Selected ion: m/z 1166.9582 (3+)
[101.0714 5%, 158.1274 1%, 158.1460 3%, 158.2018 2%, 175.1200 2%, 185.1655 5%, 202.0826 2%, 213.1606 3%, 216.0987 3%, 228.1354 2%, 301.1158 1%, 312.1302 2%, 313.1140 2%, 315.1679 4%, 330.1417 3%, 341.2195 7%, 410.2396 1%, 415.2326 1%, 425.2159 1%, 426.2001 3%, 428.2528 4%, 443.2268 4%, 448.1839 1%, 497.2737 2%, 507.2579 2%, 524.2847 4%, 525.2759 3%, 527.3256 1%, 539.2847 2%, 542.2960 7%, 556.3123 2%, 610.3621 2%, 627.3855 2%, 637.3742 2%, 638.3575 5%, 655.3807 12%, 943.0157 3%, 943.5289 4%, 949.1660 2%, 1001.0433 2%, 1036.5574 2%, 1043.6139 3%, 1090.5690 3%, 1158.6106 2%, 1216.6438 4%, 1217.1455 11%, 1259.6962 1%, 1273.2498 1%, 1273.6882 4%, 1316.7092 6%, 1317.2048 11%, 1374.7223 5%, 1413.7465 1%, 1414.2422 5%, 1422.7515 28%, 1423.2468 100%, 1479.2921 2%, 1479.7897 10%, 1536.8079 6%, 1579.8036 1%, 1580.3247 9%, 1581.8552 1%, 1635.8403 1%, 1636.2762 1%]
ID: IVQSNLPDSLTPYADIAREVGTDEETVLALLR, good, 90%
Precursor mass error: +7.8 ppm
Explained intensity: 40%
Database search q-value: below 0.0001
Species: Nitratidesulfovibrio vulgaris
Fragment assignments: {"101.0714": "Imm-Q", "175.1200": "y1", "185.1655": "a2", "213.1606": "b2", "312.1302": "internal-QSN-H2O", "315.1679": "internal-VQS", "330.1417": "internal-QSN", "341.2195": "b3", "410.2396": "b4-H2O", "428.2528": "b4", "443.2268": "internal-QSNL", "524.2847": "b5-H2O", "542.2960": "b5", "627.3855": "a6", "637.3742": "b6-H2O", "638.3575": "b6-NH3", "655.3807": "b6", "1043.6139": "y9", "1216.6438": "y22^2", "1217.1455": "y22^2 isotope", "1259.6962": "y11", "1316.7092": "y12", "1413.7465": "y26-H2O^2", "1414.2422": "y26-H2O^2 isotope", "1422.7515": "y26^2", "1479.2921": "y27^2"}

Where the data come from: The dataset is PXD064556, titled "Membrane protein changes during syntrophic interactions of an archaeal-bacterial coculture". Species in the dataset: Nitratidesulfovibrio vulgaris str. Hildenborough and Methanococcus maripaludis S2. Conditions of this sample: material: whole cells; medium: CCMA medium, anaerobic, 37 °C; time: stationary phase. The proteins had been digested by trypsin. Spectra from Orbitrap Exploris 480, fragmentation method HCD.